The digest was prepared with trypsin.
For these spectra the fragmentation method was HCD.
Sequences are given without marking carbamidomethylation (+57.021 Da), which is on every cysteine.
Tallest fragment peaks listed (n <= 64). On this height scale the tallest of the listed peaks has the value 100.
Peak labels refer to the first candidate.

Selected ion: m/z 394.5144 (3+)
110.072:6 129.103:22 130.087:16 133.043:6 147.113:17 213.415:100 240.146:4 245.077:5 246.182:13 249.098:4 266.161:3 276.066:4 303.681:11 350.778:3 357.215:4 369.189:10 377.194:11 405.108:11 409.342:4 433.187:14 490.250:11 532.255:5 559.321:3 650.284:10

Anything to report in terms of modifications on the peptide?
Yes, the peptide is modified: oxidation on M1.

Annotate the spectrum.
* 147.113 = y1 +K
* 246.182 = y2 +V
* 490.250 = y4 +DE
* 650.284 = y5 +C
* 433.187 = b3 +M(+15.99)RE
* 532.255 = b4 +V
* 129.103 = y1-H2O
* 130.087 = y1-NH3
* 357.215 = y3-H2O
* 240.146 = b2-CH4SO
* 369.189 = b3-CH4SO
* 405.108 = int. CDE
* 133.043 = imm(C(cam))

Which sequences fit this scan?
M(+15.99)REVCDEVK
Est. probability: 0.99
Other possibilities: none found

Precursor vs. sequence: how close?
Theory gives m/z 394.5145; the error is then -0.2 ppm.

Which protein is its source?
Serine hydroxymethyltransferase, mitochondrial (SHMT2, P34897, Homo sapiens), residues 237 to 245.

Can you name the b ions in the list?
b3 and b4.